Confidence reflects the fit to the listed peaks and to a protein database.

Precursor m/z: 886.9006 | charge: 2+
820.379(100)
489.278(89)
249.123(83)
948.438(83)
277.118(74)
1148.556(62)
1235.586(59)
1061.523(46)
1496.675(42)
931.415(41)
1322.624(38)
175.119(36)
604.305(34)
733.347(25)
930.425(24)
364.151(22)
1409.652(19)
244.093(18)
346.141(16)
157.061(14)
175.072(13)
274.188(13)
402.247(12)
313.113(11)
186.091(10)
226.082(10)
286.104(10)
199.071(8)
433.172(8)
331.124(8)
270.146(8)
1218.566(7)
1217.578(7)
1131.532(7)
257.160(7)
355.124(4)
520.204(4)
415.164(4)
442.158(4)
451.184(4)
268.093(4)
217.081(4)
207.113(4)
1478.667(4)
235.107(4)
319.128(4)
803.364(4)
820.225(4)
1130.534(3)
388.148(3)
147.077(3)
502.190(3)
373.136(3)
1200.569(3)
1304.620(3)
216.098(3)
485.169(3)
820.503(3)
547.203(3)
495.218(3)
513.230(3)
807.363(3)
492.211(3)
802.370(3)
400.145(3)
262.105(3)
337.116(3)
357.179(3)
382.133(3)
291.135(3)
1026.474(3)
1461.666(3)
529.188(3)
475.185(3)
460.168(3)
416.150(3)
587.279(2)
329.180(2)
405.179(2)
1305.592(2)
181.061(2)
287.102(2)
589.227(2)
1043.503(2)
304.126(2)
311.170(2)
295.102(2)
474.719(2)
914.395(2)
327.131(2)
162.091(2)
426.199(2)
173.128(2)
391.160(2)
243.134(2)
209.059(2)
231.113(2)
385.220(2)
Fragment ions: internal SS-CO = 147.077; internal SS-H2O = 157.061; internal SS = 175.072; y1+ = 175.119; internal ES-H2O = 199.071; internal QS = 216.098; internal ES = 217.081; internal SSS-H2O = 244.093; a2+ = 249.123; y2-NH3+ = 257.160; internal SSS = 262.105; y2+ = 274.188; b2+ = 277.118; internal SLQ-H2O = 311.170; internal DSQ-H2O = 313.113; internal SLQ = 329.180; internal DSQ = 331.124; b3-H2O+ = 346.141; b3+ = 364.151; y3-NH3+ = 385.220; y3+ = 402.247; b4-H2O+ = 433.172; b4+ = 451.184; internal QSED = 460.168; y8++ = 474.719; y4+ = 489.278; b5-H2O+ = 520.204; y5-NH3+ = 587.279; y5+ = 604.305; y6+ = 733.347; y7-H2O+ = 802.370; y7+ = 820.379; y8-H2O+ = 930.425; y8-NH3+ = 931.415; y8+ = 948.438; y9-H2O+ = 1043.503; y9+ = 1061.523; y10-H2O+ = 1130.534; y10-NH3+ = 1131.532; y10+ = 1148.556; y11-H2O+ = 1217.578; y11-NH3+ = 1218.566; y11+ = 1235.586; y12-H2O+ = 1304.620; y12-NH3+ = 1305.592; y12+ = 1322.624; y13+ = 1409.652; y14-H2O+ = 1478.667; y14+ = 1496.675
Best candidate: FESSSSSLQSEDSQVR
Confidence: confident
Mods: none | Monoisotopic mass: 1771.7861 Da | Error: +0.3 ppm | Share of listed intensity explained: 87% | Peptide ends: one end was not made by the enzyme

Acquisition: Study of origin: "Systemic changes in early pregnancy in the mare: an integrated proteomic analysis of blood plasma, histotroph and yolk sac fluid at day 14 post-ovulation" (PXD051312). Taxonomy: Equus caballus. Cleaved with trypsin. The fragmentation method was HCD.